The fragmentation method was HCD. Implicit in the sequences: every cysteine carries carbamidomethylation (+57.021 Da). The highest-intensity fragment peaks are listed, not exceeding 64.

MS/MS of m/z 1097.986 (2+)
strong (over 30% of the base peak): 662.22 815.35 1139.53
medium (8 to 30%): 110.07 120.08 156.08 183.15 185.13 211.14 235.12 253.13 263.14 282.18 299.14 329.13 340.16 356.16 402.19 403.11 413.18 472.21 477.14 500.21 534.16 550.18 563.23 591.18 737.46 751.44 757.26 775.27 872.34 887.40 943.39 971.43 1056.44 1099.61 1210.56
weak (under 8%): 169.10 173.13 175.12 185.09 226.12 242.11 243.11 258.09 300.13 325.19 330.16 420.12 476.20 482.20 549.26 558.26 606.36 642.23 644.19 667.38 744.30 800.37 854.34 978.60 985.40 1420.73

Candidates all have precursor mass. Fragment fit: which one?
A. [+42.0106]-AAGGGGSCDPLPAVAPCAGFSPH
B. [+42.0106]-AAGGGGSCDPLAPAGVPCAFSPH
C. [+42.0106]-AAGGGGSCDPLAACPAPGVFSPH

(B)
Count the b and y ions that match: 13 for A, 17 for B and 15 for C.

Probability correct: 99%
Annotation:
y7 815.35
y11 1139.53
y2 253.13
y1 156.08
b6 413.18
b5 356.16
b7 500.21
b9-H2O 757.26
int. PL-CO 183.15
int. PLA 282.18
y2-H2O 235.12
y3 340.16
imm(F) 120.08
int. PCAFS 563.23
b4 299.14
b9 775.27
y12 1210.56
int. PL 211.14
a7 472.21
imm(H) 110.07
int. LA 185.13
y9 971.43
int. PCA 329.13
b12 1056.44
b3 242.11
int. PAGV 325.19
int. PCAF 476.20
b11 985.40
int. PAG 226.12
int. PC 258.09
int. AP 169.10
b7-H2O 482.20
b8-H2O 642.23
b2 185.09
y5 558.26
int. GSCD 420.12
int. AGGG 243.11